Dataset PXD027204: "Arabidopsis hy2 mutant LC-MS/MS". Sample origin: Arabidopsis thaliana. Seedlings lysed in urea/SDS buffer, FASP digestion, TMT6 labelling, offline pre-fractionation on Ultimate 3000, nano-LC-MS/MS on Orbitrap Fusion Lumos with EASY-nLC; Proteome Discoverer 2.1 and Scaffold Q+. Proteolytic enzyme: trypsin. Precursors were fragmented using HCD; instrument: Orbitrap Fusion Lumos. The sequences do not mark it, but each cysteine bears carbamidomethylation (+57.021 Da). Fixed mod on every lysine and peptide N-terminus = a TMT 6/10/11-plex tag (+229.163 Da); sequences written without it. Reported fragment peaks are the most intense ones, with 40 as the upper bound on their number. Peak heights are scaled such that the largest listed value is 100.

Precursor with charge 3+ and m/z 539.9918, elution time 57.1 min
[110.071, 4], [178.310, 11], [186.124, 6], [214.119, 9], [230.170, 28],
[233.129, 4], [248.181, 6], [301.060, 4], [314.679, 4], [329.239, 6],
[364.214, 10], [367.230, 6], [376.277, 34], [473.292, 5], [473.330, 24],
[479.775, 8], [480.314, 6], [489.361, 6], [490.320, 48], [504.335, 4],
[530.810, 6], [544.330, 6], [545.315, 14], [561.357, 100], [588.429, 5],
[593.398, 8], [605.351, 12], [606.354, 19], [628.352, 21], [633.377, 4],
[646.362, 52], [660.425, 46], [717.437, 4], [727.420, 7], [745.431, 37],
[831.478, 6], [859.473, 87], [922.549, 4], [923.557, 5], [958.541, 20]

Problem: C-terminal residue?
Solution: K = lysine.

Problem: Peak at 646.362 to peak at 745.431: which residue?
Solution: Observed 99.069, residue mass 99.068, matched to valine (V).

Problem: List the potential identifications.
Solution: VSETVNVVANK (confidence 99%)

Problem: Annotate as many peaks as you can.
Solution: y1 +K at 376.277, y2 +N at 490.320, y3 +A at 561.357, y4 +V at 660.425, b1 +V at 329.239, b3 +SE at 545.315, b4 +T at 646.362, b5 +V at 745.431, b6 +N at 859.473, b7 +V at 958.541, y2-NH3 at 473.292, y3-NH3 at 544.330, b4-H2O at 628.352, b5-H2O at 727.420, a5 at 717.437, a6 at 831.478, internal VN-CO at 186.124, internal VN at 214.119, whole tag at 230.170

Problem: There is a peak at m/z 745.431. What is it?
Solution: The m/z 745.431 peak is b5, meaning the first 5 residues (VSETV), charge 1+.

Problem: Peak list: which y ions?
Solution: y1, y2, y3 and y4.

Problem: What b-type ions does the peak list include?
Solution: b1, b3, b4, b5, b6 and b7.